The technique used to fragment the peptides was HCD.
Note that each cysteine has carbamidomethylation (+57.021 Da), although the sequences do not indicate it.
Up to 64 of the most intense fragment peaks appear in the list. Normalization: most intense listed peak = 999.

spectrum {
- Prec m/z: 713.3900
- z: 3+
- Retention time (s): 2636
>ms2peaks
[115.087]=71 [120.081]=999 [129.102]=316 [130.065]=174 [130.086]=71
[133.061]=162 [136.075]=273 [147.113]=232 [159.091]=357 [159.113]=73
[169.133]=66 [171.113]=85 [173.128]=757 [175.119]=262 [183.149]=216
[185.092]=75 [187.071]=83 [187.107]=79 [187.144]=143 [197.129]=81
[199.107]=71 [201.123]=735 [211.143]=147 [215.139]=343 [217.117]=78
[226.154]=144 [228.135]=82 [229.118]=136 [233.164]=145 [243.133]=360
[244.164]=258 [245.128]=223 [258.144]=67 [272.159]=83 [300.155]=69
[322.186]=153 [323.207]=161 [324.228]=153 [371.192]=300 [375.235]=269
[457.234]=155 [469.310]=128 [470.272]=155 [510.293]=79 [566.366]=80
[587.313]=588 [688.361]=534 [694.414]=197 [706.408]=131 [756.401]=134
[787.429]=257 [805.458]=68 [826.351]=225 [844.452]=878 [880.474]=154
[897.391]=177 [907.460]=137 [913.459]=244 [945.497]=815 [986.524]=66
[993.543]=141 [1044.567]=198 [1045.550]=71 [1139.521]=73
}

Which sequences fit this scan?
* LEQPLLGELTVTGVTPDSLR - 90%

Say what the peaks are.
  175.12 y1+
  375.24 y3+
  587.31 y5+
  688.36 y6+
  787.43 y7+
  844.45 y8+
  945.50 y9+
  1044.57 y10+
  243.13 b2+
  371.19 b3+
  694.41 b6+
  880.47 b8+
  215.14 a2+
  258.14 internal VTG
  300.16 internal LGE
  324.23 internal PLL
  510.29 internal PLLGE

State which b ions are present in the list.
b2, b3, b6 and b8.

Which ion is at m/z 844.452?
mz=844.452; ion=y8+; description=the last 8 residues (GVTPDSLR), charge 1+

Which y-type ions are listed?
y1, y3, y5, y6, y7, y8, y9 and y10.